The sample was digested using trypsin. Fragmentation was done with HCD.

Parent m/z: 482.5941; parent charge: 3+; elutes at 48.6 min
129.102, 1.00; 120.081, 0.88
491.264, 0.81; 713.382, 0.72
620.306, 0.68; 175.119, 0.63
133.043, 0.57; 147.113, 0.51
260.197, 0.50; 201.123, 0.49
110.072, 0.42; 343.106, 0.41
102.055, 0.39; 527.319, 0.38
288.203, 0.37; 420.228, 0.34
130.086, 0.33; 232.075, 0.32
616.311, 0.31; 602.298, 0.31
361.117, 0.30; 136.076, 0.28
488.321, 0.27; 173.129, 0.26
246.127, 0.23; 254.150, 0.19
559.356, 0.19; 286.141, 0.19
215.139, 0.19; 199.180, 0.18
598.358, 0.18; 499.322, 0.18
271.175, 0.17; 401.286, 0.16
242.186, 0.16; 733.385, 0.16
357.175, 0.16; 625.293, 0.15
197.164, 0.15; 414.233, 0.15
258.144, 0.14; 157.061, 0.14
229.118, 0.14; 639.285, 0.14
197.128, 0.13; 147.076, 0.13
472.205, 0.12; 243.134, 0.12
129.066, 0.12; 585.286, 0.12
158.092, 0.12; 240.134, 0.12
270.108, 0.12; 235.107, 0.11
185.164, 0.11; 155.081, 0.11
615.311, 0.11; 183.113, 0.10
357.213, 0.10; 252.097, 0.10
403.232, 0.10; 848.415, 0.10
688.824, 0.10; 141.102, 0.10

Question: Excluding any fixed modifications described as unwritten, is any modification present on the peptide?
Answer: Yes. The peptide carries the following: deamidation on N3 and carbamidomethylation on C11.

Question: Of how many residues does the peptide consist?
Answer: 13 residues.

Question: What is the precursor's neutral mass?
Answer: First m/z − 1.00728, then × 3: 1444.760 Da.

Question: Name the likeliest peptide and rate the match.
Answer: KLN[Deamidated]GLADLEAC[Carbamidomethyl]IK
Probability: 0.99

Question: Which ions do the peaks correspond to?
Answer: y1-18 at 129.102 | y4 at 491.264 | b7 at 713.382 | y5 at 620.306 | imm(C(cam)) at 133.043 | y1 at 147.113 | y2 at 260.197 | EAC[Carbamidomethyl]-18 internal at 343.106 | imm(E) at 102.055 | b5 at 527.319 | y3 at 420.228 | y1-17 at 130.086 | y5-18 at 602.298 | EAC[Carbamidomethyl] internal at 361.117 | LN[Deamidated]G internal at 286.141 | b6 at 598.358 | a5 at 499.322 | b2 at 242.186 | y6 at 733.385 | N[Deamidated]GLA internal at 357.175 | b4 at 414.233 | b3 at 357.213 | y7 at 848.415